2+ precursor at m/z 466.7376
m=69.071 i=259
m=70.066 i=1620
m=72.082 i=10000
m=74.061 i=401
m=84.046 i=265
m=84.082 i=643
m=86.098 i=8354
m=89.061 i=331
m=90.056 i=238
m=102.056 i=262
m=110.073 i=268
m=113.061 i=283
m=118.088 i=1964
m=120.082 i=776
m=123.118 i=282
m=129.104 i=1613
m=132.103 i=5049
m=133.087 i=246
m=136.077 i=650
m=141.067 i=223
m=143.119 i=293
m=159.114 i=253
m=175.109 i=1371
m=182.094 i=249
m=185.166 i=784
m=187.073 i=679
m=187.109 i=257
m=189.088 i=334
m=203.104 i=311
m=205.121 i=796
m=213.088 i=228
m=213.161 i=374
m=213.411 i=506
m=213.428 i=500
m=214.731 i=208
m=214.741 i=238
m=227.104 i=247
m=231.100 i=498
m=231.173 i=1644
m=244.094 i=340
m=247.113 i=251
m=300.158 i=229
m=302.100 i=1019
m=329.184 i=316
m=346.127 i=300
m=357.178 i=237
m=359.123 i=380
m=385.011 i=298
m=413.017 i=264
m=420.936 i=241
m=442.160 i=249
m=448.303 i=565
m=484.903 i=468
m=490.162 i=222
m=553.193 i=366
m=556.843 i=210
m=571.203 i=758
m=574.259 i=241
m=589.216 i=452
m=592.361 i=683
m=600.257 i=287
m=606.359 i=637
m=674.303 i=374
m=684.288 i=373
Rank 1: TEDGEGIVI (fairly confident); TEEDNLVI (doubtful)
Molecular formula: C39H65N9O17; Precursor error: +11.6 ppm; Intensity explained: 60%; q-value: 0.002; Order taken from the database: T1-E2, G4-G6
Peak assignments (first sequence): 132.10: y1; 231.17: y2; 231.10: b2; 346.13: b3; 589.22: b6; 213.16: y2-H2O; 213.09: b2-H2O; 571.20: b6-H2O; 684.29: b7-H2O; 74.06: a1; 203.10: a2; 187.07: internal GE; 244.09: internal GEG; 300.16: internal EGI; 302.10: internal EDG; 357.18: internal GEGI; 359.12: internal DGEG; 72.08: imm V; 84.05: imm E-H2O; 86.10: imm L/I; 102.06: imm E

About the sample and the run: The sample comes from Homo sapiens. These are peptides measured without any protease digest. The instrument was Q Exactive HF, and the fragmentation method was HCD.